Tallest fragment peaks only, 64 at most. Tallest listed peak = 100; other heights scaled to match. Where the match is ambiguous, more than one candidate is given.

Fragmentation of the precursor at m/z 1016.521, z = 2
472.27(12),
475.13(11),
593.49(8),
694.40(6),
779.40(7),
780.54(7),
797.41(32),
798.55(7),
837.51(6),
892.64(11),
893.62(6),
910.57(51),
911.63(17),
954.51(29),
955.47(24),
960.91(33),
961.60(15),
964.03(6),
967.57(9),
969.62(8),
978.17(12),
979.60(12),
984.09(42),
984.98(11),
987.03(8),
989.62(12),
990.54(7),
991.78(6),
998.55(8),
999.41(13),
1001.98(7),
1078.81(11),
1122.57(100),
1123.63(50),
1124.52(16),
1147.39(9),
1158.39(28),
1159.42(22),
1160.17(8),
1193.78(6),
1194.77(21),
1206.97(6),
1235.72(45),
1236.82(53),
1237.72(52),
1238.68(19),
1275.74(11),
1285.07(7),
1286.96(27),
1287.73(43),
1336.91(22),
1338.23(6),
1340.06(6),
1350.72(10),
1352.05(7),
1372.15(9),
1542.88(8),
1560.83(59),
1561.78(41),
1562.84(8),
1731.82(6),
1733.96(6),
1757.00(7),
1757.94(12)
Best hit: KETLPLDIPAPYTAMDEK
Probability correct: 0.99
Mods: none
Chemical formula: C91H146N20O30S
Calculated monoisotopic mass: 2031.0234 Da
Cleavages seen: 8 of 17
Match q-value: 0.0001
Source protein: Uncharacterized protein (Tb07.22O10.790, Q57XL2)
Location: 222-239
Precursor neutral mass: 2031.027 Da
What each peak is:
593.49  y5
694.40  y6 +T
954.51  y8 +PY
1122.57  y10 +PA
1235.72  y11 +I
1350.72  y12 +D
1560.83  y14 +PL
837.51  y15(2+) +L
472.27  b4
797.41  b7 +PLD
910.57  b8 +I
1078.81  b10 +PA
1542.88  y14-H2O
1757.94  y16-NH3
779.40  b7-H2O
892.64  b8-H2O
989.62  b9-H2O
979.60  a9
798.55  b7+i
911.63  b8+i
1123.63  y10+i
1561.78  y14+i

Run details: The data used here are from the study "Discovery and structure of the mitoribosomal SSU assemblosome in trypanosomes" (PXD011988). Material from Trypanosoma brucei brucei TREU927 was analysed. Conditions of this sample: strain: TREU927; material: affinity-purified mitoribosomal small subunit assembly intermediate. Protease for the digest: trypsin. Analysis was carried out on LTQ Orbitrap Elite. Fragment masses are of low resolution, good to about 0.5 m/z.